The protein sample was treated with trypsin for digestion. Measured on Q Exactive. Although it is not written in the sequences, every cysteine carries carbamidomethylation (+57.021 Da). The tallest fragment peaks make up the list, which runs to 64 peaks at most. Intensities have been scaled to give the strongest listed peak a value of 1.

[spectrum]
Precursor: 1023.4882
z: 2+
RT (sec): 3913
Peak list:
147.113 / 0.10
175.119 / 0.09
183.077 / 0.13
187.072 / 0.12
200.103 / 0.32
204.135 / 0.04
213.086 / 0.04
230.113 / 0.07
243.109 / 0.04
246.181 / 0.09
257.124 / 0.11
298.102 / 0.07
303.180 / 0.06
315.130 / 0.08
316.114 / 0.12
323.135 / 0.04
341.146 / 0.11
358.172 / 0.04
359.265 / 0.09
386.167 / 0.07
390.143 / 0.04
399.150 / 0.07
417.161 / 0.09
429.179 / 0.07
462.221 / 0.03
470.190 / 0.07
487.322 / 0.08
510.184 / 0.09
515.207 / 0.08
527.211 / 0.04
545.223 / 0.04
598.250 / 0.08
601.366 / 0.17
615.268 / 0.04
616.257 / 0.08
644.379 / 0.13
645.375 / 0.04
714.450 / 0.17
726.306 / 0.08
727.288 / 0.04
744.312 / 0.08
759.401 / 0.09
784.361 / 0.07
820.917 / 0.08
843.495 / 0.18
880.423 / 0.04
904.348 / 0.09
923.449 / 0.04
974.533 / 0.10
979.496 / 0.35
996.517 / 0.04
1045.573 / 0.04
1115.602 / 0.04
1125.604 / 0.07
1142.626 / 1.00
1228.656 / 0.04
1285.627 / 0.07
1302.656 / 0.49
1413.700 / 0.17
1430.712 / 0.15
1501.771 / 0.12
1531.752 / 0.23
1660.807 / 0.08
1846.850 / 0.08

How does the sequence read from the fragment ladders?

With a charge of 2+, the precursor at m/z 1023.4882 amounts to 2044.962 Da as a neutral molecule.

y ladder, starting at 19.018 for water plus a proton, read from the C-terminus:
y1 147.113: +128.095 = K
y2 246.181: +99.068 = V
y3 359.265: +113.084 = L/I
y4 487.322: +128.057 = Q
y5 601.366: +114.044 = N
y6 714.450: +113.084 = L/I
y7 843.495: +129.045 = E
y8 974.533: +131.038 = M
y9 1045.573: +71.040 = A
y10 1142.626: +97.053 = P
y11 1302.656: +160.030 = C(+57.02)
y12 1430.712: +128.056 = Q
y13 1531.752: +101.040 = T
y14 1660.807: +129.055 = E
Taking the last y ion from MH+ leaves 385.16 = a stretch of undetermined residues

Beginning at a proton (1.007), read the b ions from the N-terminus:
b2 200.103: +199.096 = possibly A + Q (order not shown)
b3 257.124: +57.021 = G
b4 386.167: +129.043 = E
b5 515.207: +129.040 = E
b6 616.257: +101.050 = T
b7 744.312: +128.055 = Q
b8 904.348: +160.036 = C(+57.02)

That gives {199.096}GEETQCPAMELNQLVK; these steps do not settle the rest. L stands for leucine or isoleucine, which have the same mass.

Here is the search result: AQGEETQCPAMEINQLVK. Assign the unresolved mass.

199.096 = AQ (calculated 199.096)
Whole peptide: calculated 2044.956 Da, measured 2044.962.

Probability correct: 99%
Interpreted peaks:
y1 147.113
y2 246.181
y3 359.265
y4 487.322
y5 601.366
y6 714.450
y7 843.495
y8 974.533
y9 1045.573
y10 1142.626
y11 1302.656
y12 1430.712
y13 1531.752
y14 1660.807
y16 1846.850
b2 200.103
b3 257.124
b4 386.167
b5 515.207
b6 616.257
b7 744.312
b8 904.348
y10-NH3 1125.604
y11-NH3 1285.627
y12-NH3 1413.700
b2-NH3 183.077
b6-H2O 598.250
b7-H2O 726.306
b7-NH3 727.288
a4 358.172
internal GE 187.072
internal TQ 230.113
internal NQ 243.109
internal GEE-H2O 298.102
internal QGE 315.130
internal GEE 316.114
internal TQC 390.143
internal GEET 417.161
internal PAME 429.179